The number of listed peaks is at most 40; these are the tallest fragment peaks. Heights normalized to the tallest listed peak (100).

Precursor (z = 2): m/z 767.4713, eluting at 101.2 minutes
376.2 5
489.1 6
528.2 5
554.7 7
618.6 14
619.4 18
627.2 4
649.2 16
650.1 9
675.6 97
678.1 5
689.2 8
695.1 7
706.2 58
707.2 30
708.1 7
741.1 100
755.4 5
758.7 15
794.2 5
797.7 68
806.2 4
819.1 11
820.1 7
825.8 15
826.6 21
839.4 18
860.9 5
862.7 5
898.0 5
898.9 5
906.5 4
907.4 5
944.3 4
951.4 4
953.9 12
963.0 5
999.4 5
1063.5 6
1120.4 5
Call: (tmt)-ALNVLVPIFYR
Certainty: high
Not ruled out: none close
Molecular formula: C72[13C]4H121N16[15N]O16
Precursor error: -0.1 ppm
Backbone bonds with an ion: 5 of 10
Source protein: ATP-binding cassette sub-family B member 6 (Abcb6, Q9DC29)
Residues: 277-287
Measured neutral mass: 1532.928 Da
Ions assigned:
* 794.2 = y6
* 907.4 = y7
* 1120.4 = y9
* 528.2 = b3
* 627.2 = b4
* 839.4 = b6
* 758.7 = prec-H2O^2

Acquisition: The sample was prepared from Mus musculus. Protease: trypsin. Frag. method: CID. The fragment scans are low resolution (about ±0.5 m/z).